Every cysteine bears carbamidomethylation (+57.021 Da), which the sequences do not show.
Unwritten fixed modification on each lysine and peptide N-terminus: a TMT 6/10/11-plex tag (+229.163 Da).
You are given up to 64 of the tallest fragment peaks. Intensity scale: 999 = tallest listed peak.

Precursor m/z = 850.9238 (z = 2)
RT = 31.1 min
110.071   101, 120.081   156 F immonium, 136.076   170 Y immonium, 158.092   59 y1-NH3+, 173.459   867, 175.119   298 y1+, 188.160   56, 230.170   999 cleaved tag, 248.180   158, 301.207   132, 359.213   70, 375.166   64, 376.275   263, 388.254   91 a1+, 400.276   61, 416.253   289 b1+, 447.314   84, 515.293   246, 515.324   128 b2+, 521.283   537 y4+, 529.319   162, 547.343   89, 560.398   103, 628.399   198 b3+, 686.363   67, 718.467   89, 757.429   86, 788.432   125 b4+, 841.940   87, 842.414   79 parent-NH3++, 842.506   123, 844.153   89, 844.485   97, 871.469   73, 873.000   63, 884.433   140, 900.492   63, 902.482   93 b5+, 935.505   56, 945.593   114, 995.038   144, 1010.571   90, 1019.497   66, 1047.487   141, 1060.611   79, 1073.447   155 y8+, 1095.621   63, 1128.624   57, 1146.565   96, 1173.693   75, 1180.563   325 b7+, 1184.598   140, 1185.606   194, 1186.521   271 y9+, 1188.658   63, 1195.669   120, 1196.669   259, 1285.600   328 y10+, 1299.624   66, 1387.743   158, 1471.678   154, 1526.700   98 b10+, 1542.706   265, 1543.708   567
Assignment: WVLCNYDFQAR
Confidence in the match: 0.99
Modified residues: only the fixed ones; Elemental formula: C75[13C]4H114N19[15N]O20S; Calculated monoisotopic mass: 1699.8344 Da; Error: -0.8 ppm; Intensity explained: 41%; Backbone bonds with an ion: 7 of 10; From protein: Epidermal growth factor receptor kinase substrate 8-like protein 1 (EPS8L1, Q8TE68); Protein's organism: Homo sapiens; Measured neutral mass: 1699.833 Da; Order taken from the database: Y6-D7, F8-A10

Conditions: The sample under study is from Homo sapiens. The sample: material: sperm from semen; clinical group: normal. The protein sample was treated with trypsin for digestion. Which instrument and fragmentation? Orbitrap Fusion and HCD.